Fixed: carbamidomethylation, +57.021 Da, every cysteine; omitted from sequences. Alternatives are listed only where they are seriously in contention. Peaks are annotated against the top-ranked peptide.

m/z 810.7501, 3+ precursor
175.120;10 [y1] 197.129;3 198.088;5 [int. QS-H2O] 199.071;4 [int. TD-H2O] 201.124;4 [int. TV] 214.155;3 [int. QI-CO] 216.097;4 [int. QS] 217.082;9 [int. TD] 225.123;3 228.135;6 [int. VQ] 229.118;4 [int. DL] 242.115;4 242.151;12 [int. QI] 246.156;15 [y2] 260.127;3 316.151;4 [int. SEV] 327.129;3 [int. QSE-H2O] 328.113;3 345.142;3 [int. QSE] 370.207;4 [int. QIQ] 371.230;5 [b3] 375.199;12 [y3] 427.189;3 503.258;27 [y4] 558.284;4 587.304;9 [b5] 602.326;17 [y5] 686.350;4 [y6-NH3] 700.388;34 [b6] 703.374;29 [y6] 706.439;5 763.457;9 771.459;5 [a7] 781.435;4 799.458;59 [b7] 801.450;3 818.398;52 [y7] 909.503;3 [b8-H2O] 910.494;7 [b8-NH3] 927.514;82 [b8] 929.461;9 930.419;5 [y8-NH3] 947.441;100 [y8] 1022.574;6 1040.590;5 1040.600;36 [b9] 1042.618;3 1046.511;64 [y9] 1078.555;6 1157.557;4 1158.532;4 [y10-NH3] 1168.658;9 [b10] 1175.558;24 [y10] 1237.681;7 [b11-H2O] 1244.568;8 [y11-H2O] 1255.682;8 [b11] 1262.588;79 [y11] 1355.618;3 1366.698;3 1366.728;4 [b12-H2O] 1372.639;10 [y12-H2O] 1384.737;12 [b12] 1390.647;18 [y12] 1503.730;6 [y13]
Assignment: KLETDLVQIQSEVEDTVQEAR - 99%
Modified residues: none
Calculated monoisotopic mass: 2429.2286 Da
Precursor mass error: -0.0 ppm
Bond coverage: 17 of 20
Precursor neutral mass: 2429.228 Da
Residues whose order the peaks leave open: K1-E3, T4-D5

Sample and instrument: In terms of species, the sample is from Danio rerio. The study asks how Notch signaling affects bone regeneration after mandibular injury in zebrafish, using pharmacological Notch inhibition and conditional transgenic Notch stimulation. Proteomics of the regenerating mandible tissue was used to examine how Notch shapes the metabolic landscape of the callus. Sample conditions: material: regenerating mandible tissue. Proteolysis: trypsin. Acquisition instrument: Q Exactive HF. Charge deconvolution was applied to those fragments whose charge was readable.